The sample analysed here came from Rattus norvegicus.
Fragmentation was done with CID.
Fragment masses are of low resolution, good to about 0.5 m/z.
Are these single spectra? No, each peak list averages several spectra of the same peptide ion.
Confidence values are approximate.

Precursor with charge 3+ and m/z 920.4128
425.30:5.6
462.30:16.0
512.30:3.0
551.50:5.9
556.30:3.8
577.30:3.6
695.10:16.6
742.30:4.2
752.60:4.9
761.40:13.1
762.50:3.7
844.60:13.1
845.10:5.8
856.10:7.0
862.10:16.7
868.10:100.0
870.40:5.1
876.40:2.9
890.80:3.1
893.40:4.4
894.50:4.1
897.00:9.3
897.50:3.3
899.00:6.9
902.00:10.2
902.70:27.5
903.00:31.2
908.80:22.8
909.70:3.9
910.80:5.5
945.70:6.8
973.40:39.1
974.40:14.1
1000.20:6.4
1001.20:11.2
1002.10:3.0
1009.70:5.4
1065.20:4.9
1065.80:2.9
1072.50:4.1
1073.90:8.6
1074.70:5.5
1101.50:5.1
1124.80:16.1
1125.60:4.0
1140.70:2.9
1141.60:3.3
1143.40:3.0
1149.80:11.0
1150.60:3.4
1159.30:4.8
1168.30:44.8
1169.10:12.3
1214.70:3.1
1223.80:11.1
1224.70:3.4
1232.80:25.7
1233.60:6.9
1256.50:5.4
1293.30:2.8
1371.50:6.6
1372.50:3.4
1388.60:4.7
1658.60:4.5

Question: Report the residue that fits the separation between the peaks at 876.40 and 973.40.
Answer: Gap of 97.00 observed, consistent with residue mass 97.05 for proline (P).

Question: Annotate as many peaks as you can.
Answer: 425.30 is b4 | 462.30 is y4 | 512.30 is b5 | 551.50 is y10 2+ | 577.30 is y5 | 695.10 is y13 2+ | 742.30 is b7 | 752.60 is y14 2+ | 761.40 is y7 | 762.50 is y7 iso1 | 844.60 is y16 2+ | 868.10 is y24 3+ | 870.40 is b8 | 876.40 is y8 | 897.00 is y25 3+ | 902.00 is y17 2+ | 945.70 is y18 2+ | 973.40 is y9 | 974.40 is y9 iso1 | 1009.70 is y19 2+ | 1072.50 is b10 | 1073.90 is y20 2+ | 1101.50 is y10 | 1124.80 is y21 2+ | 1143.40 is b11 | 1149.80 is b22 2+ | 1168.30 is y22 2+ | 1223.80 is y23-H2O 2+ | 1232.80 is y23 2+ | 1256.50 is b12 | 1293.30 is b25 2+ | 1371.50 is b13 | 1372.50 is b13 iso1 | 1388.60 is y13 | 1658.60 is b16

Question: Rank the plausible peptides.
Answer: ASHESTEQSDAIDSAEKPDAIDSAER
ID confidence: 0.99

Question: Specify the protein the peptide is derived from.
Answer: Osteopontin (Spp1, P08721), residues 235 to 260.